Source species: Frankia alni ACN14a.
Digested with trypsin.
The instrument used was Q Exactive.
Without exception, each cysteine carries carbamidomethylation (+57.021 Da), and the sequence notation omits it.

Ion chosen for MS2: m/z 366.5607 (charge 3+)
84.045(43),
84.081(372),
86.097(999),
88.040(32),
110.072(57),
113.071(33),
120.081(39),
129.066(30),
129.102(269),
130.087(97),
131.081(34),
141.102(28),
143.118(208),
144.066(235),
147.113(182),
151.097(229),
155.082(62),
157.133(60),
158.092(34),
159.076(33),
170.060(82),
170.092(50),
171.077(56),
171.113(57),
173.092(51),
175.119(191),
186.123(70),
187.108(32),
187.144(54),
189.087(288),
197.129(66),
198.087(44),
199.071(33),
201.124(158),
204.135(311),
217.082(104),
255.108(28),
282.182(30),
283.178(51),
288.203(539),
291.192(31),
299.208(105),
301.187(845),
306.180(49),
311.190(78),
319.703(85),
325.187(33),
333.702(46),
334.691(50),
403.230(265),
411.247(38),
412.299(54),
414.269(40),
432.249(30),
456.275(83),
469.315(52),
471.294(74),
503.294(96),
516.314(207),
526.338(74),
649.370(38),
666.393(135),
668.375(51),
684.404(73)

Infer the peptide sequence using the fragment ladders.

The precursor appears at m/z 366.5607 with charge 3+; its neutral mass is 1096.660 Da.

Reading the y ions from the C-terminus, with water plus a proton (19.018) as the start:
y1 147.113: +128.095 = K
y2 204.135: +57.022 = G
y3 301.187: +97.052 = P
y4 414.269: +113.082 = L/I
y5 471.294: +57.025 = G
Whole peptide (MH+) minus the last y ion: 626.37 = an open gap

Reading the b ions from the N-terminus, with a proton (1.007) as the start:
b2 186.123: +185.116 = a gap that could be G + K
b3 299.208: +113.085 = L/I
b5 469.315: +170.107 = a gap that could be A + V, or G + L/I
b6 526.338: +57.023 = G
b8 684.404: +158.066 = a gap that could be A + S, or G + T

The complement of y 471.294 lies 101.04 from b 526.338: T

Combined: <gap 185.116>L<gap 170.107>GTGLPGK. These steps give only the mass of each gap. Each L may be isoleucine.

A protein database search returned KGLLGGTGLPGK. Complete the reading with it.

Gap 185.116 -> KG (185.116)
Gap 170.107 -> LG (170.106)
Its calculated mass is 1096.660 Da, and the precursor gives 1096.660.

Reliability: very strong
Explained peaks:
K-NH3 immonium 84.08
L/I immonium 86.10
y1-H2O 129.10
y1-NH3 130.09
GT-CO internal 131.08
b3-H2O^2+ 141.10
GL-CO internal 143.12
y1 147.11
y3^2+ 151.10
PG internal 155.08
GT internal 159.08
GL internal 171.11
b2 186.12
y2-NH3 187.11
y2 204.14
b3-NH3 282.18
y3-H2O 283.18
b3 299.21
y3 301.19
y7-H2O^2+ 306.18
GLPG internal 325.19
b8-H2O^2+ 333.70
y8-H2O^2+ 334.69
y4 414.27
b5 469.32
y5 471.29
b6 526.34
b8-H2O 666.39
y8-H2O 668.38
b8 684.40